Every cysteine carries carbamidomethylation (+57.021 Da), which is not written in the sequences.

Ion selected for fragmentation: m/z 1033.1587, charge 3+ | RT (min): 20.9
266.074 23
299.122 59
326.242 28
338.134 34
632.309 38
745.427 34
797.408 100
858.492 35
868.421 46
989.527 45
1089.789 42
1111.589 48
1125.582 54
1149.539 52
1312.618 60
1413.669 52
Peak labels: y6+ at 632.309 | y7+ at 745.427 | y8+ at 858.492 | y9+ at 989.527 | y10+ at 1149.539 | y11+ at 1312.618 | b13+ at 1413.669
ID: ISVDNEEIPIMDGSALTYCMLLDEAGIK - probable, 90%
Modified residues: only the fixed ones | Mass error: -5.2 ppm | Bonds covered: 7 of 27 | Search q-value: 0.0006 | Observed mass: 3096.454 Da | Stretches of unproven order: I1-G13, S14-T17, D23-K28

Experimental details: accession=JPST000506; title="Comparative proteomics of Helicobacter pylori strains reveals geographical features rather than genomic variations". Sample conditions: organism: Helicobacter pylori. Proteins were subjected to digestion with trypsin.